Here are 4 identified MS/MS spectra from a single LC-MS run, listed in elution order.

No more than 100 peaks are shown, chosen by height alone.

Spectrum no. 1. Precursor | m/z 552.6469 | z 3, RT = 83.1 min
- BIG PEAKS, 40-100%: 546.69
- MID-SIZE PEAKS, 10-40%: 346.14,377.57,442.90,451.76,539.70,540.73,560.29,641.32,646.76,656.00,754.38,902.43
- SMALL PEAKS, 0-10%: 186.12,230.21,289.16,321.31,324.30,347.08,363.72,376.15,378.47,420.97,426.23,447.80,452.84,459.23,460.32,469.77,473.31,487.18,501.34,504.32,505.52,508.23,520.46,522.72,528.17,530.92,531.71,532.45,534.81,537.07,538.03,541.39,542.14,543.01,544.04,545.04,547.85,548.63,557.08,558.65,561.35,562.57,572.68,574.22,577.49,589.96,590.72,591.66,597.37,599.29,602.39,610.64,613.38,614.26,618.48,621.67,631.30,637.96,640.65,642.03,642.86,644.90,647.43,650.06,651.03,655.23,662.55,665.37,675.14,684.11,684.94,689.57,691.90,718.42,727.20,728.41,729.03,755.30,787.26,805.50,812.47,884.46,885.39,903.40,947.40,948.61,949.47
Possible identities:
* (+229.16)-PTVNIPSSATIGNR, probability 0.99
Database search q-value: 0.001
Species: Homo sapiens
Identified fragments: 289.16 [y2], 346.14 [y3], 459.23 [y4], 230.21 [y4++], 560.29 [y5], 631.30 [y6], 805.50 [y8], 902.43 [y9], 451.76 [y9++], 641.32 [b4], 754.38 [b5], 599.29 [b10++], 656.00 [b11++], 884.46 [y9-H2O], 442.90 [y9-H2O++], 504.32 [b8-H2O++], 539.70 [b9-H2O++], 646.76 [b11-H2O++], 546.69 [prec-H2O+++], 460.32 [y4 13C], 561.35 [y5 13C], 755.30 [b5 13C], 903.40 [y9 13C]

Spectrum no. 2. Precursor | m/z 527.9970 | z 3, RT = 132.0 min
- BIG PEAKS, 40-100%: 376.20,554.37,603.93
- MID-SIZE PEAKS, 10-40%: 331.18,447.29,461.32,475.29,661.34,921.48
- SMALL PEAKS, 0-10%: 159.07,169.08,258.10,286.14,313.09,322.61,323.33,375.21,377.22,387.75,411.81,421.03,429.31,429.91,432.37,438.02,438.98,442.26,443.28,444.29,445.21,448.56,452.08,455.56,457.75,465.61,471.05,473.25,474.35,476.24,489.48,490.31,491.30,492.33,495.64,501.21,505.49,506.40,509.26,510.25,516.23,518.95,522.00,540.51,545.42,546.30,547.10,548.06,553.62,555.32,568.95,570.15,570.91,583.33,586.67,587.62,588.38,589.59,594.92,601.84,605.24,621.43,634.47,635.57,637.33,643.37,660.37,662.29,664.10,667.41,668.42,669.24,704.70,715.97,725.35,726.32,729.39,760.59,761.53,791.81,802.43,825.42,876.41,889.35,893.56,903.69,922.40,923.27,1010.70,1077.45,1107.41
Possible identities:
* (+229.16)-VLPEGPVWVK(+229.16), probability 0.99
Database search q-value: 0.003
Species: Homo sapiens
Termini: one end was not made by the enzyme
Identified fragments: 376.20 [y1], 475.29 [y2], 661.34 [y3], 331.18 [y3++], 429.31 [y5++], 457.75 [y6++], 668.42 [b4], 725.35 [b5], 411.81 [b6++], 921.48 [b7], 461.32 [b7++], 554.37 [b8++], 603.93 [b9++], 545.42 [b8-H2O++], 594.92 [b9-H2O++], 159.07 [imm. W], 377.22 [y1 13C], 476.24 [y2 13C], 662.29 [y3 13C], 669.24 [b4 13C], 726.32 [b5 13C], 922.40 [b7 13C]

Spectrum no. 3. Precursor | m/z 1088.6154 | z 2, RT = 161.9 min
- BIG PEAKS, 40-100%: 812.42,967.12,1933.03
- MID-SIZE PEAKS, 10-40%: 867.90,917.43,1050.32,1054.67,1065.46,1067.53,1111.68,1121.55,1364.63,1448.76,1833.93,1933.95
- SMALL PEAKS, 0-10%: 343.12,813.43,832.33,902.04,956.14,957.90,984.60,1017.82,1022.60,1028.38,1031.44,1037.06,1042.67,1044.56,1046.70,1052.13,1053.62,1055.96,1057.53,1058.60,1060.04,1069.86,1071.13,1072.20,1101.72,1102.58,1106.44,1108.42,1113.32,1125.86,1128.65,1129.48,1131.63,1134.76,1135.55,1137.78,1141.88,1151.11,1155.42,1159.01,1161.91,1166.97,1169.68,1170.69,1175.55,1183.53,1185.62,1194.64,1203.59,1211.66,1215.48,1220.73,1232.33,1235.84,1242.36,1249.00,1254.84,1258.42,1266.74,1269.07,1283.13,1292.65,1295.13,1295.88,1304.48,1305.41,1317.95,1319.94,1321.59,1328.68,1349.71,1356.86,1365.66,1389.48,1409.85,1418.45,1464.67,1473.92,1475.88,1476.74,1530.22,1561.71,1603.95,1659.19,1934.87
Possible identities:
* (+229.16)-AGAGLGGVPGVGGLGVSAGAVVPQ, probability 0.85
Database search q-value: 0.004
Species: Homo sapiens
Termini: one end was not made by the enzyme
Identified fragments: 343.12 [y3], 1054.67 [y12], 1111.68 [y13], 1364.63 [y16], 812.42 [b8], 1065.46 [b11], 1292.65 [b14], 1349.71 [b15], 1448.76 [b16], 1833.93 [b21], 1933.03 [b22], 813.43 [b8 13C], 1365.66 [y16 13C], 1933.95 [b22 13C]

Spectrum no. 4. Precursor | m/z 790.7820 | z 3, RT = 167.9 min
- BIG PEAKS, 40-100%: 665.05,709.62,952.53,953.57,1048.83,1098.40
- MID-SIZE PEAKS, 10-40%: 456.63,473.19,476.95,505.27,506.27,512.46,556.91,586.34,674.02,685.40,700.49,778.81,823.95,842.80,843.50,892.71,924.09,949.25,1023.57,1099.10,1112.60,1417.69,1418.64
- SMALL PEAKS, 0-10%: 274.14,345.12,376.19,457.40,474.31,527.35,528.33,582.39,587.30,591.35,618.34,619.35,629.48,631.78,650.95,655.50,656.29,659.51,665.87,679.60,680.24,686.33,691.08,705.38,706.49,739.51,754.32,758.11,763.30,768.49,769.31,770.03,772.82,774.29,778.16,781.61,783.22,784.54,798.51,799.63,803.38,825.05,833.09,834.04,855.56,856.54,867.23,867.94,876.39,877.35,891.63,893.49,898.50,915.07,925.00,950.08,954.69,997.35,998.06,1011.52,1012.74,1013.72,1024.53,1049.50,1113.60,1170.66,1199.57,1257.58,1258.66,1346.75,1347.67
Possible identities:
* (+229.16)-LALQQDLTSM(+15.99)APGLVIQAVR with an M+1 precursor, probability 0.85
Species: Homo sapiens
Identified fragments: 274.14 [y2], 345.12 [y3], 473.19 [y4], 586.34 [y5], 685.40 [y6], 798.51 [y7], 855.56 [y8], 952.53 [y9], 476.95 [y9++], 1023.57 [y10], 512.46 [y10++], 1170.66 [y11], 1257.58 [y12], 629.48 [y12++], 527.35 [b3], 655.50 [b4], 898.50 [b6], 1011.52 [b7], 1112.60 [b8], 556.91 [b8++], 1199.57 [b9], 1346.75 [b10], 674.02 [b10++], 1417.69 [b11], 709.62 [b11++], 842.80 [b14++], 892.71 [b15++], 949.25 [b16++], 1048.83 [b18++], 1098.40 [b19++], 665.05 [b10-H2O++], 700.49 [b11-H2O++], 474.31 [y4 13C], 587.30 [y5 13C], 686.33 [y6 13C], 953.57 [y9 13C], 1024.53 [y10 13C], 1113.60 [b8 13C], 1258.66 [y12 13C], 1347.67 [b10 13C]

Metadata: The sample comes from Homo sapiens. The study engineers an Fc-based transport vehicle binding CD98hc (SLC3A2) to carry antibodies across the blood-brain barrier, and characterises its kinetics and biodistribution in knock-in mice and cynomolgus monkeys. These runs are TMT-multiplexed proteomics of isolated brain vessels (capillaries), likely used to profile membrane transporter targets such as CD98hc at the blood-brain barrier. The runs are two TMT sets, each split into 8 high-pH fractions. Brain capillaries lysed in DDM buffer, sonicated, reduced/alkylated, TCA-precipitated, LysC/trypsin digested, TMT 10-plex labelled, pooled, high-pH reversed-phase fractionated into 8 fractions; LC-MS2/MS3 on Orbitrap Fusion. The enzyme used for digestion was trypsin. The peptide ions were fragmented by CID; the mass spectrometer was Orbitrap Fusion. The fragment scans are low resolution (about ±0.5 m/z).